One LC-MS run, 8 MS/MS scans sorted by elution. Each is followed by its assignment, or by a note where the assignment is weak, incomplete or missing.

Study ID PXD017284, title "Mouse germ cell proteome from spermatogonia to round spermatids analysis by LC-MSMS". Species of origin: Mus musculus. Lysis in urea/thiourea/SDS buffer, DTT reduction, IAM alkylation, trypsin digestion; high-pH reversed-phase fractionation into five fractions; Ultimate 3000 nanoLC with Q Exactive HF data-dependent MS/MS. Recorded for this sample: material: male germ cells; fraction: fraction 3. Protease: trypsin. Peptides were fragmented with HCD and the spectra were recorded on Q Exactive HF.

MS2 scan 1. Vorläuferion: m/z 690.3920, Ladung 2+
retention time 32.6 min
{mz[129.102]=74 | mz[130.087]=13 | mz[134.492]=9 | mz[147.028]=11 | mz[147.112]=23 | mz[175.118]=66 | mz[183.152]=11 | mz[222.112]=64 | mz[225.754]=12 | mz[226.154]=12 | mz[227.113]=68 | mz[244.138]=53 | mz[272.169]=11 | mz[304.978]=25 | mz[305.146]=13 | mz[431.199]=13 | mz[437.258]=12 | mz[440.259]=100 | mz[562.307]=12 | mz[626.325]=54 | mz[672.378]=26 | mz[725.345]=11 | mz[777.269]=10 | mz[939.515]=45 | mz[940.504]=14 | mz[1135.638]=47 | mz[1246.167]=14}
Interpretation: SRPTVLVGEPAPR with an M+1 precursor
Certainty: probable, 90%
Fragment matches:
y1+	175.118
y2+	272.169
y4+	440.259
y6+	626.325
y11+	1135.638
b2+	244.138
b9+	939.515
y6-NH3++	305.146
b2-NH3+	227.113

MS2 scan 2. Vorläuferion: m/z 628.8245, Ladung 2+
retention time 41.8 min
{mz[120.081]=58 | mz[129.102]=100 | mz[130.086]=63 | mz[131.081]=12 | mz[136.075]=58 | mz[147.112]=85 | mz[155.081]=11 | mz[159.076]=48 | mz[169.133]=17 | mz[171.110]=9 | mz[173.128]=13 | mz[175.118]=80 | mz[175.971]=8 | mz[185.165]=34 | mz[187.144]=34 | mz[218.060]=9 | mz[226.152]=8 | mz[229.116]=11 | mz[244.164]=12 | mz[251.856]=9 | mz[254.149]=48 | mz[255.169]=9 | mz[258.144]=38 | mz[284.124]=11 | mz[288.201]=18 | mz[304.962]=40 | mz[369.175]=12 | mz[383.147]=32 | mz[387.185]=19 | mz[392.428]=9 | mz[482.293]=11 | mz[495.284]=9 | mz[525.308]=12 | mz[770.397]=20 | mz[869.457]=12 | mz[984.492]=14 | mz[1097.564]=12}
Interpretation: GTLDVMNHIQK with an M+1 precursor
Certainty: confident, 99%
Fragment matches:
y1+	147.112
y4+	525.308
y6+	770.397
y7+	869.457
y8+	984.492
y9+	1097.564
b2+	159.076
b4+	387.185
y1-H2O+	129.102
y1-NH3+	130.086
y2-NH3+	258.144
b3-H2O+	254.149
b4-H2O+	369.175
a2+	131.081
a3+	244.164
internal LD	229.116
internal MNH	383.147

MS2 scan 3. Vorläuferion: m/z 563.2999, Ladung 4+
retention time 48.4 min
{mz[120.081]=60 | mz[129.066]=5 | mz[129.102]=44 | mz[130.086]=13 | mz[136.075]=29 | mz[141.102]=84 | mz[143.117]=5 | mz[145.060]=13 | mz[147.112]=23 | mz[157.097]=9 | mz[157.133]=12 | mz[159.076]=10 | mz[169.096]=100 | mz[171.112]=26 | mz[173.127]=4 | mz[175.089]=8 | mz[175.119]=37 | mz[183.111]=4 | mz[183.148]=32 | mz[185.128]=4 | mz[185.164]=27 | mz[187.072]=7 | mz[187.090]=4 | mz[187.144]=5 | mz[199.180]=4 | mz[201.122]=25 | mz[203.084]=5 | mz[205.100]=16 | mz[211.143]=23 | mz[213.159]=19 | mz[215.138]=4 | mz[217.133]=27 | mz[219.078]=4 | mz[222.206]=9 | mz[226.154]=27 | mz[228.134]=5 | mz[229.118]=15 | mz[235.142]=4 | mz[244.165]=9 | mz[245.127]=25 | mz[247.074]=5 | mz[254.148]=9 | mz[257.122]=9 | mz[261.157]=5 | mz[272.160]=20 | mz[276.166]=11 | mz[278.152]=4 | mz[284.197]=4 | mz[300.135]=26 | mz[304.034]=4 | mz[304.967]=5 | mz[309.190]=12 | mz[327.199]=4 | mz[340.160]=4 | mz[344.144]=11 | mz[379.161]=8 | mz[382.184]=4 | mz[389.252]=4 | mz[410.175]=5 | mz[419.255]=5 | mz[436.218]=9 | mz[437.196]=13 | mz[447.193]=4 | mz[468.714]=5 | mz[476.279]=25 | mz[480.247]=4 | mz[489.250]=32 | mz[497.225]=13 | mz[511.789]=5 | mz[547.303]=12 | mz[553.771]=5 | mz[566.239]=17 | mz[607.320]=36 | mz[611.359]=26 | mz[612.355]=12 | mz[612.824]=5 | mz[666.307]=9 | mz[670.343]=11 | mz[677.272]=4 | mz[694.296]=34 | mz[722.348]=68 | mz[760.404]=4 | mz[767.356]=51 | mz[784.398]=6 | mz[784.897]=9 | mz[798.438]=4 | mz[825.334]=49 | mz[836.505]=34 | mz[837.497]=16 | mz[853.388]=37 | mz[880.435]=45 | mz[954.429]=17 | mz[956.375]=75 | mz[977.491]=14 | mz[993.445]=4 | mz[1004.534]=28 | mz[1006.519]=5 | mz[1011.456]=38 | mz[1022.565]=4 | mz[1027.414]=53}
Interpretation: VLAGQTLDIN[Deamidated]MAGEPKPNRPK
Certainty: probable, 90%
Fragment matches:
y1+	147.112
y2+	244.165
y5+	611.359
y7+	836.505
y9+	1022.565
y9++	511.789
y10++	547.303
y11++	612.824
y12++	670.343
y14++	784.398
b2+	213.159
b3+	284.197
b8+	798.438
y1-H2O+	129.102
y1-NH3+	130.086
y2-H2O+	226.154
a2+	185.164
y14++ 13C	784.897

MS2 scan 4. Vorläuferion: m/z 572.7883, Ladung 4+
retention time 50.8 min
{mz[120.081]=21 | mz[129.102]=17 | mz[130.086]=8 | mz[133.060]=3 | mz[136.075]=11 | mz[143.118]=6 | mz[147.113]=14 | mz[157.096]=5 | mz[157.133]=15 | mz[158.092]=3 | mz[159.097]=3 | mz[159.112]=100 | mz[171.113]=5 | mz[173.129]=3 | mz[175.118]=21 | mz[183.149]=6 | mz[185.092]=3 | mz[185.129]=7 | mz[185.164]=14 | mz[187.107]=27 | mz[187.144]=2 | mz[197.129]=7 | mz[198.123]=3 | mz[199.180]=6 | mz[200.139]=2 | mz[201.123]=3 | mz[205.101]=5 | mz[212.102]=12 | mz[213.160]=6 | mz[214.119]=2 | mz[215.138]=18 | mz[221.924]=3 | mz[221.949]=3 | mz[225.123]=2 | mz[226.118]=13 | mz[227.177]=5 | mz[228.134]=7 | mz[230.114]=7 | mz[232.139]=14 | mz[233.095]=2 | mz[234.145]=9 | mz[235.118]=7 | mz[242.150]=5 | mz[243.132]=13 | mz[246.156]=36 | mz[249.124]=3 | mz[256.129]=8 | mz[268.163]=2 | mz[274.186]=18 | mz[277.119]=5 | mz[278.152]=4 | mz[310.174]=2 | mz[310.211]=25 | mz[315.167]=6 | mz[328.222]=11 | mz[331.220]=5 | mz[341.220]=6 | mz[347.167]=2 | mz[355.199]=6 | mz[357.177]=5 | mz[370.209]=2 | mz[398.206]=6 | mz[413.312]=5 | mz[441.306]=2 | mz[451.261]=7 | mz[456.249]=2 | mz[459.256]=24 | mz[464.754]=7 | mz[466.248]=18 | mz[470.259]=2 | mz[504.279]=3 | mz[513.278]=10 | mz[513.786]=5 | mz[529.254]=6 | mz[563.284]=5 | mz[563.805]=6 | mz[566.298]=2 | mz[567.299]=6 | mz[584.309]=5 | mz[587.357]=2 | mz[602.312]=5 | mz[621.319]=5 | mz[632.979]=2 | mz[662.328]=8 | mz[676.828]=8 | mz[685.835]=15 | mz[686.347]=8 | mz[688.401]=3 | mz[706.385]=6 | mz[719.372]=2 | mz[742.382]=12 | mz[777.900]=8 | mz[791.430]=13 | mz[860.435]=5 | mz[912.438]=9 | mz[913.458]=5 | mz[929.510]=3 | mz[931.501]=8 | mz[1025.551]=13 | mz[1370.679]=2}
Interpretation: SVSVQTMAIEDTPHGFKPQSK with an M+1 precursor
Certainty: confident, 99%
Fragment matches:
y1+	147.113
y2+	234.145
y4+	459.256
y5+	587.357
y7+	791.430
y8++	464.754
y8+++	310.174
y9+	1025.551
y9++	513.278
y10++	563.805
y11++	621.319
y12+	1370.679
y12++	685.835
y13++	742.382
y14++	777.900
b2+	187.107
b6+	602.312
y1-H2O+	129.102
y1-NH3+	130.086
y8-NH3++	456.249
y9-H2O++	504.279
y12-H2O++	676.828
b3-H2O+	256.129
b4-H2O+	355.199
b6-H2O+	584.309
a2+	159.112
internal SVQ	315.167
F immonium	120.081

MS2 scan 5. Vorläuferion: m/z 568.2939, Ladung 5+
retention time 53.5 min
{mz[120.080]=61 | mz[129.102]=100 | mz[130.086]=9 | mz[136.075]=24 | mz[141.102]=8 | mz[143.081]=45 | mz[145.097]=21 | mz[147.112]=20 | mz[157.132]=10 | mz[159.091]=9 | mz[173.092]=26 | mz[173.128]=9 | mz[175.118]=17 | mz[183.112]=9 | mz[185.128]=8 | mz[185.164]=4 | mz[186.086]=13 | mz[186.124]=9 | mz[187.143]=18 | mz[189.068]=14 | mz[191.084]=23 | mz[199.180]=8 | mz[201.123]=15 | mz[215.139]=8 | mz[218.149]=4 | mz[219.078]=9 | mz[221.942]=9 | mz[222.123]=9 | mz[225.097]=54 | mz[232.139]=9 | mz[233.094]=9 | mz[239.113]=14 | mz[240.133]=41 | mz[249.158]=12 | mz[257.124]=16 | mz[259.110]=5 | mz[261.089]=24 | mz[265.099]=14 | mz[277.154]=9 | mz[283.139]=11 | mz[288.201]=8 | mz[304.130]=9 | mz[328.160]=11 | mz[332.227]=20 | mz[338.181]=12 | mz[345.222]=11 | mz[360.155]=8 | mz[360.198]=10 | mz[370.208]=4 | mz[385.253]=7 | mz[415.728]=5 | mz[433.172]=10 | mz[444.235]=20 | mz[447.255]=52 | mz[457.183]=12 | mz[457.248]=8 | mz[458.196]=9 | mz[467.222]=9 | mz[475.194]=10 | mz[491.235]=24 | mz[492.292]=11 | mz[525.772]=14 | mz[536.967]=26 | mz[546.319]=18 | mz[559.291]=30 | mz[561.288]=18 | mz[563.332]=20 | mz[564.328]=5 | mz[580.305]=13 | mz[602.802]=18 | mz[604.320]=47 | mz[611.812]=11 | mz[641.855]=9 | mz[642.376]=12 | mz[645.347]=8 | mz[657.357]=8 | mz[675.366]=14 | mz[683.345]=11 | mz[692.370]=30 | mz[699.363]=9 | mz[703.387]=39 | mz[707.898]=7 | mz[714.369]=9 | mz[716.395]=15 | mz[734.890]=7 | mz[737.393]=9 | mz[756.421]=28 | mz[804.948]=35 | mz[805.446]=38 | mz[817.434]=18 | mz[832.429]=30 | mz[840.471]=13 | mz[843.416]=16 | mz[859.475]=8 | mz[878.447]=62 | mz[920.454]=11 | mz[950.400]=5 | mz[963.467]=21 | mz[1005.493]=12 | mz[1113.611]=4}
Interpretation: SHIEIIHGYATFADGPRPTVEVN[Deamidated]GKK
Certainty: confident, 98%
Fragment matches:
y1+	147.112
y3+	332.227
y4+	447.255
y5+	546.319
y6+	675.366
y12++	641.855
y13++	699.363
y14++	734.890
b2+	225.097
b3+	338.181
b4+	467.222
b5+	580.305
b7++	415.728
b8++	444.235
b9++	525.772
b10++	561.288
b11++	611.812
y1-H2O+	129.102
y1-NH3+	130.086
y6-H2O+	657.357
y7-H2O+	756.421
b11-H2O++	602.802
F immonium	120.080
Y immonium	136.075

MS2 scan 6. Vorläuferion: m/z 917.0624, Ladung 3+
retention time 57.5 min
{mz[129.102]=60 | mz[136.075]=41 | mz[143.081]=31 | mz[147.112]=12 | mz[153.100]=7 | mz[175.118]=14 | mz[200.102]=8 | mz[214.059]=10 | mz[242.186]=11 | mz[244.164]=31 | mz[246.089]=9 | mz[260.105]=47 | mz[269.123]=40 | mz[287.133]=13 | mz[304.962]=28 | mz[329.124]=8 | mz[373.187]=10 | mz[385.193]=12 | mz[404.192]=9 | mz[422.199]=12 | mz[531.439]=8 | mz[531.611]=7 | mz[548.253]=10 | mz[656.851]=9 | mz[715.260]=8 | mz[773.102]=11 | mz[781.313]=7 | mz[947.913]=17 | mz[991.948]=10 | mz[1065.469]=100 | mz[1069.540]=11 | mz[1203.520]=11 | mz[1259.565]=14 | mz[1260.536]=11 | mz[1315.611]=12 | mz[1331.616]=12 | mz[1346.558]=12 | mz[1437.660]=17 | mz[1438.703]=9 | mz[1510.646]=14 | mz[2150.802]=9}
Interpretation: AAGSYGGMASPMGVYSGHPEQYGAGMGR with an M+3 precursor
Certainty: likely, 80%
Alternative assignments: AAGSYGGMASPMGVYSGHPEQ[Deamidated]YGAGMGR with an M+2 precursor [unlikely, 10%]
The 1 Da shift has two readings: isotope or deamidation.
Fragment matches (best match):
y1+	175.118
y6+	548.253
y10+	1065.469
y12+	1259.565
b2+	143.081
b3+	200.102
b4+	287.133
b4-H2O+	269.123
internal GGM	246.089
internal GMA	260.105
Y immonium	136.075

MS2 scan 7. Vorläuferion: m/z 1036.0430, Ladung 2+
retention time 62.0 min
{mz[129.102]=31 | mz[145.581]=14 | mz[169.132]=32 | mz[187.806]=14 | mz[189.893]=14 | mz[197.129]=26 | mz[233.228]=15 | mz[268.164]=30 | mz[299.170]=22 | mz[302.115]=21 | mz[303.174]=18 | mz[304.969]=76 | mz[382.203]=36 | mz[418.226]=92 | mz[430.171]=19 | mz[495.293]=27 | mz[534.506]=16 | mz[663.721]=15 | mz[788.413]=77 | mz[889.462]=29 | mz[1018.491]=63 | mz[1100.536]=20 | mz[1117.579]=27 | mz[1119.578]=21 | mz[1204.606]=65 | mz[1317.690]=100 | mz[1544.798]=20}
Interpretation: SATPVANIISVETPTTAPSSK
Certainty: probable, 90%
Fragment matches:
y4+	418.226
y8+	788.413
y9+	889.462
y10+	1018.491
y11+	1117.579
y12+	1204.606
y13+	1317.690
y15+	1544.798
y1-H2O+	129.102
y11-NH3+	1100.536
internal PV-CO	169.132
internal PV	197.129
internal PVA	268.164
internal ANI	299.170
internal PVANI	495.293

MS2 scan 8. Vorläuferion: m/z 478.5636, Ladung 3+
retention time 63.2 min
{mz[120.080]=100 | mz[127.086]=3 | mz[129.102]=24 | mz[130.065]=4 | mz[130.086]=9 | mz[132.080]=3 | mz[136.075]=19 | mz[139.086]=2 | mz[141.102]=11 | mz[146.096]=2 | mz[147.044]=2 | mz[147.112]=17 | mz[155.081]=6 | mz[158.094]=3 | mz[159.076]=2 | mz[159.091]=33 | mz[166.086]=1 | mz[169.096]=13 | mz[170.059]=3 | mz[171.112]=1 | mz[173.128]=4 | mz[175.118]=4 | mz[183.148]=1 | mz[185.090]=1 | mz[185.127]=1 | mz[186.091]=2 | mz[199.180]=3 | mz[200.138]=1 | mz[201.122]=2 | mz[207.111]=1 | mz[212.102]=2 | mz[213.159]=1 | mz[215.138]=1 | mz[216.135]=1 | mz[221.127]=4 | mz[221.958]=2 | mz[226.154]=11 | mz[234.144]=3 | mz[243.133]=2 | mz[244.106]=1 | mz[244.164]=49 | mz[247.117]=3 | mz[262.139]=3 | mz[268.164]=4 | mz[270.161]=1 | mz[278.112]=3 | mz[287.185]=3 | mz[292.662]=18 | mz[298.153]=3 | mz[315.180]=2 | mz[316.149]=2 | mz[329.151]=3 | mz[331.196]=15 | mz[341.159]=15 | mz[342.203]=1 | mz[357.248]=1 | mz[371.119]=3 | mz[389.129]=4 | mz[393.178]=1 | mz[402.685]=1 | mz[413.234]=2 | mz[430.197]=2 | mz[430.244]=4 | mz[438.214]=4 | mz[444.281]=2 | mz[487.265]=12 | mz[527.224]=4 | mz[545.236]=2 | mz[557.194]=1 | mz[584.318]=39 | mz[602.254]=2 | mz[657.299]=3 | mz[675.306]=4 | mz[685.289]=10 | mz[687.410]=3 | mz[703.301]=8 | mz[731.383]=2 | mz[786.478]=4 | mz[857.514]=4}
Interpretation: KWDN[Deamidated]GTFPGWPK
Certainty: confident, 98%
Fragment matches:
y1+	147.112
y2+	244.164
y3+	430.244
y4+	487.265
y5+	584.318
y5++	292.662
y6+	731.383
b2+	315.180
b2++	158.094
b4+	545.236
b5+	602.254
b6+	703.301
y1-H2O+	129.102
y1-NH3+	130.086
y2-H2O+	226.154
y3-NH3++	207.111
b2-NH3+	298.153
b4-H2O+	527.224
b6-H2O+	685.289
a2+	287.185
a6+	675.306
internal PG-CO	127.086
internal PG	155.081
internal GT	159.076
internal GW	244.106
internal PGW	341.159
internal DN[Deamidated]GT	389.129
internal PGWP	438.214
F immonium	120.080
W immonium	159.091